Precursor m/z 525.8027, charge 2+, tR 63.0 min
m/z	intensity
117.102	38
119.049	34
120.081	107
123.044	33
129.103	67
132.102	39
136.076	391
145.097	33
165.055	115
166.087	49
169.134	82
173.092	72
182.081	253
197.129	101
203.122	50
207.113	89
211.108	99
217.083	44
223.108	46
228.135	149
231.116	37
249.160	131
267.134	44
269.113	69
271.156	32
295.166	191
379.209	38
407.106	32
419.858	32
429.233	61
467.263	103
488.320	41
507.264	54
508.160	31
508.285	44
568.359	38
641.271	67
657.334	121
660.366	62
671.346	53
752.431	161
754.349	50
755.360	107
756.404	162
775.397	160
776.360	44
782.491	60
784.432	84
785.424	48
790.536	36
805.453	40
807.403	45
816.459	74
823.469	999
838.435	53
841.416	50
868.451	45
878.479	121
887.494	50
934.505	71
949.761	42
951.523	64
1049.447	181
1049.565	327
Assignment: VQAIRITSY, probability 0.99
Chemical formula: C47H79N13O14 | Calculated monoisotopic mass: 1049.5869 Da | Bond coverage: 6 of 8 | Protein match: Probable G-protein coupled receptor 160 (GPR160, Q9UJ42) | Protein positions: 208-216 | Precursor neutral mass: 1049.591 Da | Order not shown by the fragments: I4-R5, I6-T7
Ion assignments: {"182.081": "y1", "269.113": "y2", "752.431": "y6", "823.469": "y7", "951.523": "y8", "228.135": "b2", "568.359": "b5", "782.491": "b7", "805.453": "y7-H2O", "934.505": "y8-NH3", "467.263": "y8-H2O^2+", "211.108": "b2-NH3", "136.076": "Y immonium"}

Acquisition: This sample is of Homo sapiens origin. The peptides under study were measured in the absence of a protease digestion step. Mass spectrometer used: Orbitrap Ascend.